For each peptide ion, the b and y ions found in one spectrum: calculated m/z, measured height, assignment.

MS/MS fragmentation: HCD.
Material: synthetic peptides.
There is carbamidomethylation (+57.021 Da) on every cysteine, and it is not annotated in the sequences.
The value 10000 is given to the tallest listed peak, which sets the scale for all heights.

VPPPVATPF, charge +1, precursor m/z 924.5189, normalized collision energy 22
> 197.128  473 [b2]
> 294.181  467 [b3]
> 364.187  162 [y3]
> 391.234  710 [b4]
> 490.302  1353 [b5]
> 561.340  2686 [b6]
> 631.345  234 [y6]
> 662.387  10000 [b7]
> 728.398  8008 [y7]
> 759.440  97 [b8]
> 825.451  4543 [y8]

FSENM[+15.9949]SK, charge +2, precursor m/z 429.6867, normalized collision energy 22
> 147.113  2566 [y1]
> 234.145  268 [y2]
> 235.108  3162 [b2]
> 356.153  312 [y6^2+]
> 495.223  1732 [y4]
> 624.266  5811 [y5]
> 711.298  10000 [y6]

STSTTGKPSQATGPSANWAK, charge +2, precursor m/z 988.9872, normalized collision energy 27
> 147.113  360 [y1]
> 189.087  255 [b2]
> 218.150  843 [y2]
> 404.229  987 [y3]
> 478.214  781 [b5]
> 518.272  824 [y4]
> 535.236  563 [b6]
> 589.309  428 [y5]
> 657.826  129 [y13^2+]
> 663.331  2732 [b7]
> 676.341  151 [y6]
> 721.873  569 [y14^2+]
> 750.384  865 [y15^2+]
> 760.384  151 [b8]
> 773.394  961 [y7]
> 787.376  373 [b17^2+]
> 800.908  587 [y16^2+]
> 830.416  1516 [y8]
> 847.416  158 [b9]
> 851.431  693 [y17^2+]
> 880.416  1056 [b18^2+]
> 894.947  978 [y18^2+]
> 915.935  682 [b19^2+]
> 931.463  1288 [y9]
> 945.471  263 [y19^2+]
> 975.474  709 [b10]
> 1002.500  944 [y10]
> 1046.511  1033 [b11]
> 1130.559  241 [y11]
> 1147.559  857 [b12]
> 1204.580  553 [b13]
> 1217.591  341 [y12]
> 1314.644  10000 [y13]
> 1388.665  238 [b15]
> 1442.739  289 [y14]
> 1459.702  479 [b16]
> 1499.760  723 [y15]
> 1573.745  402 [b17]
> 1759.825  151 [b18]

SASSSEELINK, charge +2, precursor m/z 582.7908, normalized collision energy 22
> 147.113  947 [y1]
> 159.076  7949 [b2]
> 246.108  2832 [b3]
> 261.156  4580 [y2]
> 333.140  585 [b4]
> 374.240  2020 [y3]
> 416.724  397 [y7^2+]
> 420.173  398 [b5]
> 460.240  241 [y8^2+]
> 487.324  1290 [y4]
> 503.756  6196 [y9^2+]
> 539.275  780 [y10^2+]
> 549.215  306 [b6]
> 616.366  1656 [y5]
> 678.258  539 [b7]
> 745.409  2351 [y6]
> 791.342  939 [b8]
> 832.441  4561 [y7]
> 904.426  962 [b9]
> 919.473  4233 [y8]
> 1006.505  10000 [y9]
> 1018.469  298 [b10]
> 1077.542  148 [y10]

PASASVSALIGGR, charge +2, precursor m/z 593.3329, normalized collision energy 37
> 169.097  4966 [b2]
> 175.119  776 [y1]
> 232.140  119 [y2]
> 256.129  3347 [b3]
> 289.162  1281 [y3]
> 327.166  1458 [b4]
> 402.246  1026 [y4]
> 414.198  787 [b5]
> 515.330  993 [y5]
> 586.367  1705 [y6]
> 673.399  6953 [y7]
> 772.468  2954 [y8]
> 859.500  6060 [y9]
> 930.537  2898 [y10]
> 1017.569  10000 [y11]
> 1088.606  5137 [y12]

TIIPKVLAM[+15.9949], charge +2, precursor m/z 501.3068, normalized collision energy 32
> 166.053  1781 [y1]
> 215.139  8530 [b2]
> 237.090  1218 [y2]
> 328.223  291 [b3]
> 337.699  1550 [y6^2+]
> 350.174  777 [y3]
> 394.241  246 [y7^2+]
> 449.243  746 [y4]
> 577.338  752 [y5]
> 674.391  10000 [y6]
> 765.523  110 [b7]
> 787.475  3447 [y7]

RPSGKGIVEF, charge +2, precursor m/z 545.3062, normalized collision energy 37
> 166.086  9277 [y1]
> 254.161  1024 [b2]
> 292.169  1105 [b6^2+]
> 295.129  1329 [y2]
> 341.193  620 [b3]
> 348.711  3132 [b7^2+]
> 398.245  1942 [b8^2+]
> 462.767  2218 [b9^2+]
> 467.256  257 [y9^2+]
> 526.310  5962 [b5]
> 583.331  7256 [b6]
> 696.415  10000 [b7]
> 795.484  6787 [b8]
> 924.526  2372 [b9]
> 933.504  402 [y9]

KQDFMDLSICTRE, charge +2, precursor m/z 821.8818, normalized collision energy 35
> 148.060  345 [y1]
> 257.161  2284 [b2]
> 304.162  696 [y2]
> 372.188  2551 [b3]
> 405.209  1356 [y3]
> 519.256  665 [b4]
> 565.240  3187 [y4]
> 650.297  676 [b5]
> 678.324  2053 [y5]
> 765.356  6948 [y6]
> 878.440  10000 [y7]
> 965.440  269 [b8]
> 993.467  5759 [y8]
> 1078.524  183 [b9]
> 1124.507  4724 [y9]
> 1271.576  3841 [y10]
> 1386.603  4136 [y11]
> 1514.661  720 [y12]